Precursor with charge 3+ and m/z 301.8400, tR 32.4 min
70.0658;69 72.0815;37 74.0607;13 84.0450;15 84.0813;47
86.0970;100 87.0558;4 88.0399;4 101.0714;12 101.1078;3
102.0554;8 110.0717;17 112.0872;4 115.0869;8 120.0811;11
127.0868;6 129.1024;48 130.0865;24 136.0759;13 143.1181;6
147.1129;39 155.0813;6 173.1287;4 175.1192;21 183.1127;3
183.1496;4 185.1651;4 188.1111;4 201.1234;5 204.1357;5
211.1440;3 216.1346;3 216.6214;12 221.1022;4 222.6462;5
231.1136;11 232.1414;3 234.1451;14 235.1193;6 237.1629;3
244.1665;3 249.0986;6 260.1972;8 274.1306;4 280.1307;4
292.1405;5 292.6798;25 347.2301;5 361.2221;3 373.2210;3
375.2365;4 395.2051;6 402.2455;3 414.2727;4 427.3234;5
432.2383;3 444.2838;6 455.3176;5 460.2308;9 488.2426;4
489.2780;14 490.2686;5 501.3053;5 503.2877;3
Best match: GPHPAPLSK (confident)
Modified residues: none
Elemental formula: C41H66N12O11
Mass error: +0.8 ppm
Matched intensity: 60%
Bonds covered: 6 of 8
From protein: CDK5 regulatory subunit-associated protein 2 (CDK5RAP2, Q96SN8)
Protein's organism: Homo sapiens
Order not fixed by the main ion series: G1-P2, P4-A5
Identified fragments: 147.11 is y1 | 74.06 is y1++ | 234.15 is y2 | 347.23 is y3 | 444.28 is y4 | 222.65 is y4++ | 155.08 is b2 | 292.14 is b3 | 460.23 is b5 | 129.10 is y1-H2O | 130.09 is y1-NH3 | 216.13 is y2-H2O | 274.13 is b3-H2O | 127.09 is a2 | 432.24 is a5 | 173.13 is LS-CO internal | 183.11 is LS-H2O internal | 183.15 is PL-CO internal | 201.12 is LS internal | 211.14 is PL internal | 235.12 is PH internal | 70.07 is imm P | 84.08 is imm K-NH3 | 86.10 is imm L/I | 101.11 is imm K | 110.07 is imm H

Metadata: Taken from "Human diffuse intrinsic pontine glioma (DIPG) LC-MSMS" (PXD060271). The sample was sourced from Homo sapiens. The proteins were cleaved with trypsin. The fragmentation method was HCD, and the measurements were made on Q Exactive HF.